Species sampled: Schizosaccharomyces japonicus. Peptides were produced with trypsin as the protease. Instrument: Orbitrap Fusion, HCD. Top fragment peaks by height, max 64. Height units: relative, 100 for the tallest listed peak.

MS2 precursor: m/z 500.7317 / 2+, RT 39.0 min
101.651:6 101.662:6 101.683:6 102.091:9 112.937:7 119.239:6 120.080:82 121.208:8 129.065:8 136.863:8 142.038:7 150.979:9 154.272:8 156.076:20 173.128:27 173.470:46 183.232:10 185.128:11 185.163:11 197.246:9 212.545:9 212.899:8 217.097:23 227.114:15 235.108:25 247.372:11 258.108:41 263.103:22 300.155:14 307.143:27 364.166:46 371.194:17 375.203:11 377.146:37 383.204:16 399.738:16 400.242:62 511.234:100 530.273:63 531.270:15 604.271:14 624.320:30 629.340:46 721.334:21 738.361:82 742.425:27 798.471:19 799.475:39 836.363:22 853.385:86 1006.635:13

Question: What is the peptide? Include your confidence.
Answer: FDNLFGC[+57.0215]K
Reliability: very strong, 99%

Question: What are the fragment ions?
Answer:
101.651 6 n/a
101.662 6 n/a
101.683 6 n/a
102.091 9 n/a
112.937 7 n/a
119.239 6 n/a
120.080 82 Imm-F
121.208 8 n/a
129.065 8 n/a
136.863 8 n/a
142.038 7 n/a
150.979 9 n/a
154.272 8 n/a
156.076 20 n/a
173.128 27 n/a
173.470 46 n/a
183.232 10 n/a
185.128 11 n/a
185.163 11 n/a
197.246 9 n/a
212.545 9 n/a
212.899 8 n/a
217.097 23 n/a
227.114 15 n/a
235.108 25 a2
247.372 11 n/a
258.108 41 n/a
263.103 22 b2
300.155 14 n/a
307.143 27 y2
364.166 46 y3
371.194 17 n/a
375.203 11 int. NLF
377.146 37 b3
383.204 16 n/a
399.738 16 n/a
400.242 62 n/a
511.234 100 y4
530.273 63 n/a
531.270 15 n/a
604.271 14 n/a
624.320 30 y5
629.340 46 n/a
721.334 21 y6-NH3
738.361 82 y6
742.425 27 n/a
798.471 19 n/a
799.475 39 n/a
836.363 22 y7-NH3
853.385 86 y7
1006.635 13 n/a

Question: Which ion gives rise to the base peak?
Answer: At m/z 511.234 the ion is y4, which denotes the last 4 residues (FGCK), charge 1+.

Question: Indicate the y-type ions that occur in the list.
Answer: y2, y3, y4, y5, y6 and y7.

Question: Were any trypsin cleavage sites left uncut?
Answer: No missed sites.

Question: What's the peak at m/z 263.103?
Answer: The signal at m/z 263.103 corresponds to b2, namely the first 2 residues (FD), charge 1+.